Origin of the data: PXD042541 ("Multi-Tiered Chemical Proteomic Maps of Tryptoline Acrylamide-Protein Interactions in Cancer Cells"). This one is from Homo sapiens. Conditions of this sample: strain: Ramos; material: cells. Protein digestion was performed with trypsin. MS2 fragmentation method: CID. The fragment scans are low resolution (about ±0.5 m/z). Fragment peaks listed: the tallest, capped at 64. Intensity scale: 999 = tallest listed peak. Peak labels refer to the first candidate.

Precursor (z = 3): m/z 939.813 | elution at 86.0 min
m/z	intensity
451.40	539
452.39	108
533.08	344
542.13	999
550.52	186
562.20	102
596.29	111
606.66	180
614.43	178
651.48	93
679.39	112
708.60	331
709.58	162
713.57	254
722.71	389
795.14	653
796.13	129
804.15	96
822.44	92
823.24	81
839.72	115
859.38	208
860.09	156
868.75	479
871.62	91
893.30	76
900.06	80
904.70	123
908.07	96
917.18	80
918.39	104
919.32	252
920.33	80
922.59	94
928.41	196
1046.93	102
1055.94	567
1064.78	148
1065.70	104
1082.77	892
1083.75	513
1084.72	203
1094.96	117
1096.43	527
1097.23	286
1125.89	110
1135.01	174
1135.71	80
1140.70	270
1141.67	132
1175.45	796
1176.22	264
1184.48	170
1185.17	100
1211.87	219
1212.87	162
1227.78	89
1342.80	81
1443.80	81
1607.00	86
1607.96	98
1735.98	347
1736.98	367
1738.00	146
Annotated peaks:
| m/z | ion |
|---|---|
| 451.40 | y1 |
| 550.52 | y2 |
| 708.60 | y4 |
| 871.62 | y5 |
| 1082.77 | y7 |
| 542.13 | y7^2 |
| 1211.87 | y8 |
| 606.66 | y8^2 |
| 839.72 | y12^2 |
| 1140.70 | b8 |
| 1227.78 | b9 |
| 1342.80 | b10 |
| 1443.80 | b11 |
| 722.71 | b11^2 |
| 1607.00 | b12 |
| 804.15 | b12^2 |
| 1735.98 | b13 |
| 868.75 | b13^2 |
| 917.18 | b14^2 |
| 1055.94 | b16^2 |
| 1135.01 | b18^2 |
| 1184.48 | b19^2 |
| 1064.78 | y7-18 |
| 922.59 | b6-18 |
| 713.57 | b11-18^2 |
| 795.14 | b12-18^2 |
| 908.07 | b14-18^2 |
| 1175.45 | b19-18^2 |
| 651.48 | y3 or a3 |
| 452.39 | y1 isotope |
| 709.58 | y4 isotope |
| 1083.75 | y7 isotope |
| 1141.67 | b8 isotope |
| 1212.87 | y8 isotope |
| 1607.96 | b12 isotope |
| 1736.98 | b13 isotope |
Assignment: [+304.2071]-SWTSSSSLSDTYEPNYGTVK[+304.2071]
Match confidence: 0.99
Modifications: a TMTpro tag on the N-terminus and a TMTpro tag on K20
Molecular formula: C112[13C]14H191N25[15N]4O43
Matched intensity: 69%
Bonds covered: 11 of 19
Source protein: Rap guanine nucleotide exchange factor 6 (RAPGEF6, Q8TEU7)
Location: 1432-1451
Organism: Homo sapiens
Observed mass: 2816.417 Da
Order not fixed by the main ion series: S1-L8, G17-T18